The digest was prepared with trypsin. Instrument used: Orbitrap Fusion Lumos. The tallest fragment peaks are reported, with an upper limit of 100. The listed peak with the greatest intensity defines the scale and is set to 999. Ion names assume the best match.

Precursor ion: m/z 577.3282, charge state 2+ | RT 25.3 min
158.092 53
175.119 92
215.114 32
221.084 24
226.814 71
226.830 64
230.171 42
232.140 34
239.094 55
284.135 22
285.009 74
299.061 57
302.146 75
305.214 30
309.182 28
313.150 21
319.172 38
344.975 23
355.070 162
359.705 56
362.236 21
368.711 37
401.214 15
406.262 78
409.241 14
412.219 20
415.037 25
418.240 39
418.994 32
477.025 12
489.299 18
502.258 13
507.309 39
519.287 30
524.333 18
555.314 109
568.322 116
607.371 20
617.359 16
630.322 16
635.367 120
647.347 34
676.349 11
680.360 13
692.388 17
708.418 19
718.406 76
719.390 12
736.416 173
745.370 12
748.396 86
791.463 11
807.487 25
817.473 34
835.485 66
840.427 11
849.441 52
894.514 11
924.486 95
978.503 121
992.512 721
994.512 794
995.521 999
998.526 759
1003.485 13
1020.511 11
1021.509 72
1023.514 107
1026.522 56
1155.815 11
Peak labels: 175.119: y1 +R, 232.140: y2 +G, 319.172: y3 +S, 418.240: y4 +V, 519.287: y5 +T, 647.347: y6 +Q, 748.396: y7 +T, 406.262: b1 +(tmtpro)-T, 507.309: b2 +T, 635.367: b3 +Q, 736.416: b4 +T, 835.485: b5 +V, 158.092: y1-NH3, 215.114: y2-NH3, 302.146: y3-NH3, 401.214: y4-NH3, 502.258: y5-NH3, 630.322: y6-NH3, 489.299: b2-H2O, 617.359: b3-H2O, 718.406: b4-H2O, 719.390: b4-NH3, 817.473: b5-H2O, 607.371: a3, 708.418: a4, 807.487: a5, 568.322: precursor-H2O++, 305.214: intact tag
Matches:
1. (tmtpro)-TTQTVSGR	very high, 99%
PTMs: a TMTpro tag on the N-terminus | Calculated monoisotopic mass: 1152.6423 Da | Error: -0.4 ppm | Cleavages seen: 7 of 7 | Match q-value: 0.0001